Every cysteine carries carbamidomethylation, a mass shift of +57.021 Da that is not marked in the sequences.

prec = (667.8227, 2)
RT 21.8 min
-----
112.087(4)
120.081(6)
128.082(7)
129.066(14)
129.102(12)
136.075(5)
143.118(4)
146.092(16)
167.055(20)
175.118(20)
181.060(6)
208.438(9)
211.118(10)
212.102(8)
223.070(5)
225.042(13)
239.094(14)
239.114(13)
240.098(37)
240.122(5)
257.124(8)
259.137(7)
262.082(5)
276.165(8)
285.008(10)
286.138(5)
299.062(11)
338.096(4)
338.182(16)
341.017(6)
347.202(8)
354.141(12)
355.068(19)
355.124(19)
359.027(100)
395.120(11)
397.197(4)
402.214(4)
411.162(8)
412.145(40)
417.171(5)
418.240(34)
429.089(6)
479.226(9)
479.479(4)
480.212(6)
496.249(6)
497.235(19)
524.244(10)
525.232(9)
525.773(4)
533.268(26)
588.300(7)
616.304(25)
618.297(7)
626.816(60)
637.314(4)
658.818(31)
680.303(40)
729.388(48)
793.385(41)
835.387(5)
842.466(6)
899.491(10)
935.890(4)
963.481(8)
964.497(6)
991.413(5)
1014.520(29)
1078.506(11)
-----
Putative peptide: QQDGIIM[+15.9949]DAATR (almost certain, 99%)
Mods: oxidation on M7 | Formula: C53H91N17O21S | Bonds covered: 9 of 11 | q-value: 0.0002 | Neutral mass: 1333.631 Da | Residues whose order the peaks leave open: G4-I5
Ion assignments:
imm R-17: 112.087
y1: 175.118
b2-18: 239.114
b2-17: 240.098
b2: 257.124
y2-17: 259.137
y2: 276.165
int DGI: 286.138
y3: 347.202
b3-18: 354.141
b3-17: 355.124
y7^2: 397.197
b4-18: 411.162
b4-17: 412.145
y4: 418.240
b5-18: 524.244
b5-17: 525.232
y5: 533.268
y6-64: 616.304
precursor-18^2: 658.818
y6: 680.303
y7-64: 729.388
y7: 793.385
y8-64: 842.466
y9-64: 899.491
y9: 963.481
y10-64: 1014.520

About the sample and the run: The proteins underwent trypsin digestion. MS/MS on Q Exactive, fragmentation by HCD.